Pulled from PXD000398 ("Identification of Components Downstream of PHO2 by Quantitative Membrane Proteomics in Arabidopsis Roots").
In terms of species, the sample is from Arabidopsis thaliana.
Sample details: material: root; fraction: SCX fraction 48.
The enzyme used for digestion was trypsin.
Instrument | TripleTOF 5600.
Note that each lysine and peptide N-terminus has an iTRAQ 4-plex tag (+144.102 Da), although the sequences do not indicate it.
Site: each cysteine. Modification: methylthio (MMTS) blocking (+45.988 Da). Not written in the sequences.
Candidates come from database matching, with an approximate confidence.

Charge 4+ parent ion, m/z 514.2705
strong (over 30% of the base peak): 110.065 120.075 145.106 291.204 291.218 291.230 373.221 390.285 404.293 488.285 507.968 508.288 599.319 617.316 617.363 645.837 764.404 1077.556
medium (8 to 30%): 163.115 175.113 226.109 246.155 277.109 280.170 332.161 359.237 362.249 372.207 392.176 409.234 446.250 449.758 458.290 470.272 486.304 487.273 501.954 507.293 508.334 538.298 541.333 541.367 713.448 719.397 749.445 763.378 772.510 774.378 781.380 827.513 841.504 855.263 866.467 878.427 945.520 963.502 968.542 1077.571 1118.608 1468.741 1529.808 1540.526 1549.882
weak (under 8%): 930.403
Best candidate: KM[+15.9949]NVNADVNFEELAR
Confidence: very high, 99%
Modifications: oxidation on M2 | Molecular formula: C82[13C]6H144N24[15N]2O28S | Monoisotopic mass: 2053.0506 Da | Mass error: +1.1 ppm | Matched intensity: 28% | Backbone bonds with an ion: 8 of 14 | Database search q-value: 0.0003
Fragment matches: y4 = 488.285, y5 = 617.316, b7 = 1077.556, y6 = 764.404, y5-H2O = 599.319, b9++ = 645.837, y3 = 359.237, y2 = 246.155, b5++ = 446.250, b4-CH4SO = 713.448, b6-NH3 = 945.520, y4-H2O = 470.272, y7 = 878.427